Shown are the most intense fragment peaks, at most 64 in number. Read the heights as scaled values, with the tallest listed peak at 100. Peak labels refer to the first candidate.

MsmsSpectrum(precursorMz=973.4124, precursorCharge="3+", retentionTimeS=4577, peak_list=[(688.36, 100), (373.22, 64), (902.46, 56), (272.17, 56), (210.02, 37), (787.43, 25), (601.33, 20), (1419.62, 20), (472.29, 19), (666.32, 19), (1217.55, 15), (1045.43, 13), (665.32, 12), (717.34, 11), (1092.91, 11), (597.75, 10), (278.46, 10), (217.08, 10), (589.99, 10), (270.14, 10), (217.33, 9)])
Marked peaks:
y2+ +PR	272.17
y3+ +T	373.22
y4+ +V	472.29
y5+ +E	601.33
y6+ +S	688.36
y7+ +V	787.43
y8+ +D	902.46
y11+ +DEA	1217.55
y13+ +SD	1419.62
b3-H2O+	270.14
internal-SE	217.08
Top candidate: VTSPSSSSSSSSSDSESDDEADVSEVTPR
Confidence: very likely, 90%
Theoretical neutral mass: 2917.2068 Da; Share of listed intensity explained: 73%; Cleavages seen: 9 of 28; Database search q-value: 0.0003; Taxon: Homo sapiens; Order not shown by the fragments: V1-E16, S17-D18, D19-A21, P28-R29

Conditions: The study covers Homo sapiens and Mus musculus. Proteolysis: trypsin. Which instrument? Q Exactive.